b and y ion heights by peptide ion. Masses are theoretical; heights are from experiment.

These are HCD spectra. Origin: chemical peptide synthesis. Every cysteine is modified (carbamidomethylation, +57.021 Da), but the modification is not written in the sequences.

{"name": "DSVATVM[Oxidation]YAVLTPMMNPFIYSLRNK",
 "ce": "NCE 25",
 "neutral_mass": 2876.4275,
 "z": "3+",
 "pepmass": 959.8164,
 "moz": [147.113, 302.135, 691.866, 780.436, 805.913, 856.437, 912.979, 962.513, 998.031, 1079.563, 1137.641, 1153.081, 1202.615, 1251.684, 1253.139, 1288.657, 1382.725, 1610.818],
 "height": [22, 30, 13, 30, 80, 68, 39, 39, 27, 60, 19, 100, 29, 18, 33, 20, 12, 23],
 "ann": ["y(1)", "b(3)", "y(11)^2+", "y(6)", "y(13)^2+", "y(14)^2+", "y(15)^2+", "y(16)^2+", "y(17)^2+", "y(18)^2+", "y(9)", "y(19)^2+", "y(20)^2+", "y(10)", "y(21)^2+", "y(22)^2+", "y(11)", "y(13)"]}

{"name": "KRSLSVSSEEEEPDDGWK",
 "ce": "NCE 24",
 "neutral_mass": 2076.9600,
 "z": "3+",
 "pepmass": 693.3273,
 "moz": [147.113, 336.214, 359.164, 379.730, 390.214, 423.246, 487.767, 505.241, 552.288, 616.810, 620.267, 671.420, 681.331, 717.320, 729.857, 758.452, 787.371, 844.884, 845.484, 846.363, 966.435, 974.527, 975.405, 1103.569, 1104.448, 1232.612, 1233.491, 1361.654, 1407.555],
 "height": [15, 6, 24, 7, 13, 5, 41, 11, 67, 50, 3, 10, 94, 100, 3, 9, 15, 11, 3, 32, 9, 13, 42, 9, 31, 6, 7, 4, 5],
 "ann": ["y(1)", "b(6)^2+", "y(6)^2+", "b(7)^2+", "y(3)", "b(8)^2+", "b(9)^2+", "y(4)", "b(10)^2+", "b(11)^2+", "y(5)", "b(6)", "b(12)^2+", "y(6)", "b(13)^2+", "b(7)", "b(14)^2+", "b(15)^2+", "b(8)", "y(7)", "b(17)^2+", "b(9)", "y(8)", "b(10)", "y(9)", "b(11)", "y(10)", "b(12)", "y(12)"]}

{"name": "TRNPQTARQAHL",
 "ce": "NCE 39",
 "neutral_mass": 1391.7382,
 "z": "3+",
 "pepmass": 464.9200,
 "moz": [132.102, 235.130, 258.156, 269.161, 299.159, 340.198, 372.199, 463.252, 468.257, 469.252, 511.281, 527.281, 562.800, 597.310, 624.358, 631.329, 695.395, 698.358, 769.395, 796.442, 1124.592],
 "height": [20, 4, 24, 35, 4, 5, 71, 98, 5, 3, 8, 100, 89, 14, 5, 23, 5, 8, 11, 18, 4],
 "ann": ["y(1)", "b(4)^2+", "b(2)", "y(2)", "b(5)^2+", "y(3)", "b(3)", "b(8)^2+", "y(4)", "b(4)", "y(9)^2+", "b(9)^2+", "b(10)^2+", "b(5)", "y(5)", "b(11)^2+", "y(6)", "b(6)", "b(7)", "y(7)", "b(10)"]}

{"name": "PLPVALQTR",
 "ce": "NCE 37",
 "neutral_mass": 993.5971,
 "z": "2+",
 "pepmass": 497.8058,
 "moz": [175.119, 211.144, 276.167, 308.197, 392.737, 404.225, 407.265, 449.279, 478.302, 517.309, 588.346, 687.415, 784.468, 897.552],
 "height": [7, 15, 3, 1, 12, 6, 1, 1, 1, 13, 77, 33, 100, 3],
 "ann": ["y(1)", "b(2)", "y(2)", "b(3)", "y(7)^2+", "y(3)", "b(4)", "y(8)^2+", "b(5)", "y(4)", "y(5)", "y(6)", "y(7)", "y(8)"]}

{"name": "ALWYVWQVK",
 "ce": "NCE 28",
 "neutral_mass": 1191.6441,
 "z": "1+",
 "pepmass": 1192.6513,
 "moz": [246.181, 371.208, 374.240, 534.271, 560.319, 633.340, 659.388, 819.419, 822.451, 947.477, 1008.530, 1046.546],
 "height": [5, 46, 30, 60, 100, 92, 41, 45, 23, 35, 18, 39],
 "ann": ["y(2)", "b(3)", "y(3)", "b(4)", "y(4)", "b(5)", "y(5)", "b(6)", "y(6)", "b(7)", "y(7)", "b(8)"]}

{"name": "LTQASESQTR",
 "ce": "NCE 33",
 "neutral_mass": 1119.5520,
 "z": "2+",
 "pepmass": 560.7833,
 "moz": [175.119, 215.139, 276.167, 491.257, 620.300, 707.332, 778.369, 906.428],
 "height": [20, 10, 6, 38, 24, 79, 100, 67],
 "ann": ["y(1)", "b(2)", "y(2)", "y(4)", "y(5)", "y(6)", "y(7)", "y(8)"]}

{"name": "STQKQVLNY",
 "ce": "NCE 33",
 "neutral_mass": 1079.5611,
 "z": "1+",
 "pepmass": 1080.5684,
 "moz": [182.081, 189.087, 296.124, 317.146, 409.208, 445.241, 573.299, 636.335, 672.367, 764.430, 785.452, 892.489, 899.495],
 "height": [1, 6, 4, 16, 5, 26, 100, 6, 73, 12, 29, 2, 10],
 "ann": ["y(1)", "b(2)", "y(2)", "b(3)", "y(3)", "b(4)", "b(5)", "y(5)", "b(6)", "y(6)", "b(7)", "y(7)", "b(8)"]}

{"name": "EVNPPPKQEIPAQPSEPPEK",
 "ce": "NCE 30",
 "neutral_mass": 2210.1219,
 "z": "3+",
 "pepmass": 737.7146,
 "moz": [147.113, 229.118, 343.161, 373.208, 392.198, 440.214, 470.261, 510.261, 540.272, 566.803, 599.304, 686.336, 783.388, 886.465, 911.447, 934.991, 982.484, 992.013, 1019.516, 1079.537, 1132.600, 1300.690, 1428.748],
 "height": [3, 12, 10, 4, 18, 3, 67, 4, 37, 3, 3, 7, 100, 12, 6, 28, 8, 5, 19, 44, 21, 2, 2],
 "ann": ["y(1)", "b(2)", "b(3)", "y(3)", "y(7)^2+", "b(4)", "y(4)", "b(9)^2+", "y(10)^2+", "b(10)^2+", "y(5)", "y(6)", "y(7)", "y(16)^2+", "y(8)", "y(17)^2+", "y(9)", "y(18)^2+", "b(9)", "y(10)", "b(10)", "b(12)", "b(13)"]}

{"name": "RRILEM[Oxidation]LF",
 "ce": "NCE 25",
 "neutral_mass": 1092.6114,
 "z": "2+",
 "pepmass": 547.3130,
 "moz": [166.086, 279.170, 313.210, 334.714, 408.231, 426.206, 464.773, 539.378, 668.420, 781.416, 937.518],
 "height": [57, 22, 10, 60, 25, 19, 100, 8, 20, 9, 8],
 "ann": ["y(1)", "y(2)", "b(2)", "b(5)^2+", "b(6)^2+", "y(3)", "b(7)^2+", "b(4)", "b(5)", "y(6)", "y(7)"]}

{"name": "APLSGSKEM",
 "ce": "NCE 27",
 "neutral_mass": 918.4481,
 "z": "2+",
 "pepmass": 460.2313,
 "moz": [150.058, 169.097, 279.101, 282.181, 369.213, 376.186, 385.706, 407.196, 424.713, 426.235, 494.228, 513.267, 551.249, 638.281, 641.362, 751.365, 770.404, 848.418],
 "height": [6, 33, 1, 9, 5, 3, 2, 4, 100, 1, 4, 1, 19, 73, 3, 51, 4, 6],
 "ann": ["y(1)", "b(2)", "y(2)", "b(3)", "b(4)", "y(7)^2+", "b(8)^2+", "y(3)", "y(8)^2+", "b(5)", "y(4)", "b(6)", "y(5)", "y(6)", "b(7)", "y(7)", "b(8)", "y(8)"]}

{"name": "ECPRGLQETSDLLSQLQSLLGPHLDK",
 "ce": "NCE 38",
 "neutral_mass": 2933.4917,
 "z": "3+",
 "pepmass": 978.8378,
 "moz": [147.113, 262.140, 290.081, 375.224, 421.203, 485.724, 512.283, 536.248, 609.336, 637.278, 666.357, 693.820, 713.340, 779.441, 841.398, 892.525, 970.441, 979.557, 1071.489, 1107.616, 1220.700, 1273.548, 1386.632, 1435.790, 1499.716],
 "height": [15, 19, 30, 21, 11, 8, 22, 11, 69, 43, 90, 14, 18, 50, 32, 23, 26, 59, 7, 30, 26, 100, 28, 31, 17],
 "ann": ["y(1)", "y(2)", "b(2)", "y(3)", "b(7)^2+", "b(8)^2+", "y(4)", "b(9)^2+", "y(5)", "b(11)^2+", "y(6)", "b(12)^2+", "b(6)", "y(7)", "b(7)", "y(8)", "b(8)", "y(9)", "b(9)", "y(10)", "y(11)", "b(11)", "b(12)", "y(13)", "b(13)"]}

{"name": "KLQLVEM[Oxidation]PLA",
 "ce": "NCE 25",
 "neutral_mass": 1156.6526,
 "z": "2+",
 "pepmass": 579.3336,
 "moz": [203.139, 242.186, 300.192, 356.224, 370.245, 429.741, 447.227, 478.268, 483.329, 534.810, 576.270, 582.397, 675.338, 711.440, 788.422, 858.475, 916.481, 955.528, 1068.612],
 "height": [1, 2, 37, 1, 7, 58, 6, 17, 7, 11, 6, 20, 2, 15, 2, 100, 1, 1, 1],
 "ann": ["y(2)", "b(2)", "y(3)", "b(6)^2+", "b(3)", "b(7)^2+", "y(4)", "b(8)^2+", "b(4)", "b(9)^2+", "y(5)", "b(5)", "y(6)", "b(6)", "y(7)", "b(7)", "y(8)", "b(8)", "b(9)"]}

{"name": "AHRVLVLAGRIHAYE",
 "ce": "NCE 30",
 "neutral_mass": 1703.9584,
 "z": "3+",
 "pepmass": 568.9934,
 "moz": [148.060, 209.103, 289.182, 311.124, 338.716, 382.161, 395.258, 430.777, 515.277, 577.357, 593.880, 662.410, 676.425, 697.928, 779.460, 789.509, 845.426, 916.464, 1029.548],
 "height": [48, 5, 13, 40, 22, 5, 15, 8, 9, 11, 16, 78, 27, 100, 12, 6, 10, 17, 7],
 "ann": ["y(1)", "b(2)", "b(5)^2+", "y(2)", "b(6)^2+", "y(3)", "b(7)^2+", "b(8)^2+", "y(9)^2+", "b(5)", "b(11)^2+", "b(12)^2+", "b(6)", "b(13)^2+", "b(14)^2+", "b(7)", "y(7)", "y(8)", "y(9)"]}

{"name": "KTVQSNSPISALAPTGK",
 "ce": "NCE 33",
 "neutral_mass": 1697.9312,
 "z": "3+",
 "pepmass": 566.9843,
 "moz": [147.113, 201.621, 204.134, 230.150, 293.682, 305.182, 329.218, 329.680, 372.716, 373.196, 402.235, 421.722, 457.277, 473.272, 477.785, 521.780, 544.309, 557.299, 586.356, 657.393, 658.352, 744.425, 745.384, 842.437, 857.509, 954.562, 955.521, 1041.594, 1042.553, 1113.590],
 "height": [2, 2, 10, 2, 1, 7, 3, 1, 1, 21, 100, 10, 6, 47, 6, 4, 4, 1, 40, 24, 10, 95, 74, 2, 8, 7, 11, 1, 2, 5],
 "ann": ["y(1)", "y(4)^2+", "y(2)", "b(2)", "y(6)^2+", "y(3)", "b(3)", "b(6)^2+", "y(8)^2+", "b(7)^2+", "y(4)", "b(8)^2+", "b(4)", "y(5)", "y(10)^2+", "b(10)^2+", "b(5)", "b(11)^2+", "y(6)", "y(7)", "b(6)", "y(8)", "b(7)", "b(8)", "y(9)", "y(10)", "b(9)", "y(11)", "b(10)", "b(11)"]}